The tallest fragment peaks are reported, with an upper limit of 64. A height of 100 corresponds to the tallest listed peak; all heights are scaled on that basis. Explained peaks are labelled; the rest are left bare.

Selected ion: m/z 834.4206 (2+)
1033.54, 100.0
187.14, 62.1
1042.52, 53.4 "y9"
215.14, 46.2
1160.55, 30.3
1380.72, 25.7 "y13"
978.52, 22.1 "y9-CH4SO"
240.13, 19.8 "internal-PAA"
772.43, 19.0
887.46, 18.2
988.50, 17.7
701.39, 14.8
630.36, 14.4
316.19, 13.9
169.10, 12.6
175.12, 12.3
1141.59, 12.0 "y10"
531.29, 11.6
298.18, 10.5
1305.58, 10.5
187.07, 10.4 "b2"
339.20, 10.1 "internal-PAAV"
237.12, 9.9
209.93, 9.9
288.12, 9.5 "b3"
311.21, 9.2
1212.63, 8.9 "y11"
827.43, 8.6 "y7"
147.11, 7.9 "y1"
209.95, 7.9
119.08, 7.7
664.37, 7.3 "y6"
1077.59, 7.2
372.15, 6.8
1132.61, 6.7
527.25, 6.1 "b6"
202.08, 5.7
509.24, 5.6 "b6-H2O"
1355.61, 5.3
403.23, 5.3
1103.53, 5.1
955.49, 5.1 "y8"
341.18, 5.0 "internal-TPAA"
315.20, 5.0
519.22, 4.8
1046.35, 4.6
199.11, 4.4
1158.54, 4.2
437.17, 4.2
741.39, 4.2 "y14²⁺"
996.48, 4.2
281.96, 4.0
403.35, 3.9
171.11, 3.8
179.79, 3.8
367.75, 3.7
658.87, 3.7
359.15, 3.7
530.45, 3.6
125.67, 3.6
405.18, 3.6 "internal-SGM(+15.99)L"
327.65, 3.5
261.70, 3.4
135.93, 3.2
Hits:
1) GETPAAVSQYSGM(+15.99)LIK - high, 99%
Mods: oxidation on M13
Elemental formula: C72H118N18O25S
Error: +1.8 ppm
Taxon: Candidatus Nitrosocaldus

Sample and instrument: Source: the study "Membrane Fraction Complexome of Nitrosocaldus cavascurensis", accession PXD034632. Taxon: Candidatus Nitrosocaldus cavascurensis. The study investigates the subunit composition of the archaeal ammonia monooxygenase (AMO) complex using blue-native PAGE complexome profiling of membrane protein complexes. This dataset covers the thermophilic ammonia-oxidizing archaeon Nitrosocaldus cavascurensis, grown as a bioreactor batch culture; selected gel bands from one membrane preparation were analysed by mass spectrometry. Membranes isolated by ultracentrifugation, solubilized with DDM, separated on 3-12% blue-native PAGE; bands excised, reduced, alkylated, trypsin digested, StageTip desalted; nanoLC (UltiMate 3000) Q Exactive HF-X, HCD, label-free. Experimental condition: material: cell membrane fraction; medium: freshwater medium with 1 mM ammonium chloride and 1 mM pyruvate; setting: bioreactor batch culture at 68 °C, pH 7.0; extract: n-dodecyl-beta-D-maltoside solubilized membrane proteins, blue-native PAGE gel bands. Proteins were digested with trypsin. Charge deconvolution was applied to those fragments whose charge was readable.